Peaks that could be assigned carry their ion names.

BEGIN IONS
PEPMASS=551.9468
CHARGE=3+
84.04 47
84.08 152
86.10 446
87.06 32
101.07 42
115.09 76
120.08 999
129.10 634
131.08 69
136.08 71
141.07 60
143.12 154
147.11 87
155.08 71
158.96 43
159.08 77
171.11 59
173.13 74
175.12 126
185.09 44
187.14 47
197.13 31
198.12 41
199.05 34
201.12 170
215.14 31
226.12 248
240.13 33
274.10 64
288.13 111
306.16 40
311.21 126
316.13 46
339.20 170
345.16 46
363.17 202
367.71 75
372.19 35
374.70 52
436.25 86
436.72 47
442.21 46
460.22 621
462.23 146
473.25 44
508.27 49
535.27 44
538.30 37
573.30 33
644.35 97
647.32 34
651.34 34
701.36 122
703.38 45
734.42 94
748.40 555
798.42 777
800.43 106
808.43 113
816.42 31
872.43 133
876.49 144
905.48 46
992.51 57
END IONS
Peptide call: unassigned
Neutral mass: 1652.819 Da

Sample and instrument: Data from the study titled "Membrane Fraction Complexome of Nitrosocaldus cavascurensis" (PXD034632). Biological source: Candidatus Nitrosocaldus cavascurensis. The sample: material: cell membrane fraction; medium: freshwater medium with 1 mM ammonium chloride and 1 mM pyruvate; setting: bioreactor batch culture at 68 °C, pH 7.0; extract: n-dodecyl-beta-D-maltoside solubilized membrane proteins, blue-native PAGE gel bands. Proteins were digested with trypsin. MS instrument: Q Exactive HF. The software merged each recognised isotope cluster into one peak at charge 1.